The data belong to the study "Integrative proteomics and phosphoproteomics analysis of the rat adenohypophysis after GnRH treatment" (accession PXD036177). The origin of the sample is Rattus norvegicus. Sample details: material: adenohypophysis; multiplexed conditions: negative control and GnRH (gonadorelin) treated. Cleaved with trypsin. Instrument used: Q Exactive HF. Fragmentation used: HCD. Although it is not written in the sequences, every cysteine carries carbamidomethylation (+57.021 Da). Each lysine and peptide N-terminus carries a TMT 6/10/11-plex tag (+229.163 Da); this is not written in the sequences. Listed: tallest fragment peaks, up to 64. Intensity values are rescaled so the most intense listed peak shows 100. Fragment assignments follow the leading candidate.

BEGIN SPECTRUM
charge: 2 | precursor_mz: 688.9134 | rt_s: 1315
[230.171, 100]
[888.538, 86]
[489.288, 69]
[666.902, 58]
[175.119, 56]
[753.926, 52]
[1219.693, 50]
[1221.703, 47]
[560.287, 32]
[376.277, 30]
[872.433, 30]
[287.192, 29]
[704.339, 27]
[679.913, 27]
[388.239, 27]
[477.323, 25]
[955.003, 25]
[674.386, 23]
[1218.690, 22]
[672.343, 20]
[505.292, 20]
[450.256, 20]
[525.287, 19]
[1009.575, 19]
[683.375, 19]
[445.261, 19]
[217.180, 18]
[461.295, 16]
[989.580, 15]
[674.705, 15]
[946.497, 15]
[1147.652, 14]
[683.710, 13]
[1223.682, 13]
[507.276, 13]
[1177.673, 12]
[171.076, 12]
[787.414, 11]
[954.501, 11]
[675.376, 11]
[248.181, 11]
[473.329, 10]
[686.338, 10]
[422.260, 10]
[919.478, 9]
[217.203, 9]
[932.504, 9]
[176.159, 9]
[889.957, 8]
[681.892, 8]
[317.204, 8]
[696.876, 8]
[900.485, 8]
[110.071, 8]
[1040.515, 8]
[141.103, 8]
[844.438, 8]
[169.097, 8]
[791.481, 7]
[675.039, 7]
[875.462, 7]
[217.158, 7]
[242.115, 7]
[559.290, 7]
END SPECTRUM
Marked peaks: 376.28 y1 +K, 477.32 y2 +T, 791.48 y6, 888.54 y7 +P, 989.58 y8 +T, 287.19 b1 +G, 388.24 b2 +T, 489.29 b3 +T, 787.41 b7, 461.30 a3, 679.91 precursor-H2O++, 230.17 cleaved tag
Putative peptide: GTTPGGSITK, 99%
Modifications: only the fixed ones | Chemical formula: C54[13C]8H107N13[15N]2O19 | Theoretical neutral mass: 1375.8077 Da | Precursor error: +3.3 ppm | Explained intensity: 33% | Cleavages seen: 7 of 9 | Peptide ends: one end was not made by the enzyme | Order not fixed by the main ion series: G5-S7